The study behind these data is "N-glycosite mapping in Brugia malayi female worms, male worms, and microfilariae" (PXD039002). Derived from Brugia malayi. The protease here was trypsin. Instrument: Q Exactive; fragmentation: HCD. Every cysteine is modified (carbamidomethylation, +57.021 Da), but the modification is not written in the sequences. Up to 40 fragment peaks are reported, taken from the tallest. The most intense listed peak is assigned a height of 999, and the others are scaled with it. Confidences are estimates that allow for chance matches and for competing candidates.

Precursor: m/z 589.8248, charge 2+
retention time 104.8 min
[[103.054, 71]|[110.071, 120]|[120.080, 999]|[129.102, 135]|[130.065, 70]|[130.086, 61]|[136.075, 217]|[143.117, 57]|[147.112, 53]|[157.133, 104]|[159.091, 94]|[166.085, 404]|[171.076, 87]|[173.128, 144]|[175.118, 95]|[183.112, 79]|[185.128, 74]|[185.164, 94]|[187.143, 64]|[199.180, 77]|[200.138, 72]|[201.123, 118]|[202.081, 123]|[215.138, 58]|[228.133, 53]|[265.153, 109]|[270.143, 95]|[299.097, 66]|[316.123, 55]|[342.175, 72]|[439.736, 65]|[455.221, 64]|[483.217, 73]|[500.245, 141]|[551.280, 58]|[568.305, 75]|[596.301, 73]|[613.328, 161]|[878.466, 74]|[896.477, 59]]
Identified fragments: y1 = 166.085, y2 = 265.153, b2 = 185.128, b5 = 500.245, b6 = 613.328, b5-NH3 = 483.217, b6-NH3 = 596.301, b9-H2O = 896.477, a2 = 157.133, int. IS-CO = 173.128, int. IS-H2O = 183.112, int. NL-CO = 200.138, int. IS = 201.123, int. SN = 202.081, int. NL = 228.133, int. SNN = 316.123, int. NNL = 342.175, immonium F = 120.080
Call: LASNNLISTVF [99%]
Modifications: none
Mass error: +0.6 ppm
Explained intensity: 61%
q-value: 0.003
Observed mass: 1177.635 Da
Specificity: one end was not made by the enzyme
Residues the ladder does not order: L1-A2, S3-N5, I7-T9